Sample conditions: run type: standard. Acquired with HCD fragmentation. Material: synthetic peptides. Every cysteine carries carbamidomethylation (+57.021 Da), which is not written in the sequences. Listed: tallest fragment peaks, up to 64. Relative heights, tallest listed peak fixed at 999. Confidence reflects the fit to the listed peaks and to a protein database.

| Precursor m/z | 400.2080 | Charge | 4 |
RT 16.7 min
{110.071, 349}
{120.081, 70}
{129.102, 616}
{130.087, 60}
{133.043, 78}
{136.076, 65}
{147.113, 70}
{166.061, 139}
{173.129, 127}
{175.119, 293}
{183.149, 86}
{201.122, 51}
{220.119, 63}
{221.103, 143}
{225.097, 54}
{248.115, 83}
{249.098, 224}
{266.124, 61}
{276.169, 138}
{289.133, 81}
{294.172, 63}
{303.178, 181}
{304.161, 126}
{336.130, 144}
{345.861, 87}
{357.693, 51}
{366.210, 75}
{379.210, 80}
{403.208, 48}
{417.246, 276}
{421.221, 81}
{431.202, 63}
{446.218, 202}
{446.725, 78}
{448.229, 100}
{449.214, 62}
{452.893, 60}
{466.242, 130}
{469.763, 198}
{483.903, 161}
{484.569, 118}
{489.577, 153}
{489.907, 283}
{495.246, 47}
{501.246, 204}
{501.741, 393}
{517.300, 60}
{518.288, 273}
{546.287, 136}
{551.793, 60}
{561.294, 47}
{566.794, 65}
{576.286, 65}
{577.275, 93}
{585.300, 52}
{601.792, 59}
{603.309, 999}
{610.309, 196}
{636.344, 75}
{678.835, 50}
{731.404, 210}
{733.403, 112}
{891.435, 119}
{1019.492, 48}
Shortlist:
1. LQHSLQCKGELER (confidence 0.99)
PTMs: only the fixed ones; Calculated monoisotopic mass: 1596.8042 Da; Precursor mass error: -0.8 ppm; Cleavages seen: 11 of 12; Measured neutral mass: 1596.803 Da; Stretches of unproven order: L1-Q2
Peak annotations: 175.119 -> y1; 304.161 -> y2; 417.246 -> y3; 546.287 -> y4; 603.309 -> y5; 731.404 -> y6; 366.210 -> y6++; 891.435 -> y7; 446.218 -> y7++; 1019.492 -> y8; 566.794 -> y9++; 610.309 -> y10++; 678.835 -> y11++; 452.893 -> y11+++; 379.210 -> b3; 466.242 -> b4; 585.300 -> y5-H2O; 357.693 -> y6-NH3++; 501.246 -> y8-H2O++; 501.741 -> y8-NH3++; 601.792 -> y10-NH3++; 448.229 -> b4-H2O; 449.214 -> b4-NH3; 173.129 -> internal SL-CO; 201.122 -> internal SL; 225.097 -> internal HS; 266.124 -> internal QH; 289.133 -> internal CK; 110.071 -> H immonium; 133.043 -> C(cam) immonium